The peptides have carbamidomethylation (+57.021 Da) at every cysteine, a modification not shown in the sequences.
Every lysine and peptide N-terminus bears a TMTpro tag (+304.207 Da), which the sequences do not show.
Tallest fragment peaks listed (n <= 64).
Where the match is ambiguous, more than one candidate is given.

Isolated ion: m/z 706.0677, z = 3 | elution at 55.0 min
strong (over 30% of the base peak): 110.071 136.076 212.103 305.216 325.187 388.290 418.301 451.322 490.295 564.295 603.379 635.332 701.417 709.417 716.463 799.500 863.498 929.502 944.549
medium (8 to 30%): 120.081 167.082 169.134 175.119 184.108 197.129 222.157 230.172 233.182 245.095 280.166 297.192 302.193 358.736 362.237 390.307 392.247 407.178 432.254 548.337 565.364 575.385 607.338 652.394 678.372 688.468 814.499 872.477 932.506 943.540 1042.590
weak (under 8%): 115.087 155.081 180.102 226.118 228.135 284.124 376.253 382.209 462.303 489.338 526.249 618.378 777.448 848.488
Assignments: y1 (451.322), y2 (565.364), y3 (652.394), y4 (709.417), y5 (872.477), y6 (929.502), y7 (1042.590), b1 (362.237), b2 (490.295), b3 (603.379), b4 (716.463), b5 (863.498), y2-NH3 (548.337), b5-CH4SO (799.500), a2 (462.303), a3 (575.385), a4 (688.468), PN-CO internal (184.108), PN internal (212.103), NI internal (228.135), M(+15.99)P internal (245.095), PNI internal (325.187), PNIG internal (382.209), imm Y (136.076), tag ion (305.216)
Peptide: GQILM(+15.99)PNIGYGSNK
Estimated confidence: 0.90
Close rivals: none
PTMs: oxidation on M5; Elemental formula: C81[13C]14H156N20[15N]4O27S; Monoisotopic mass: 2115.1644 Da; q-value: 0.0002; Source protein: Large ribosomal subunit protein eL32 (RPL32, P62910); Protein positions: 51-64

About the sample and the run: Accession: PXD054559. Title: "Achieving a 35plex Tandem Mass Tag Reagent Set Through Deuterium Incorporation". The sample analysed here came from Homo sapiens. Recorded for this sample: material: cells. For digestion, trypsin was used. For these spectra the fragmentation method was HCD.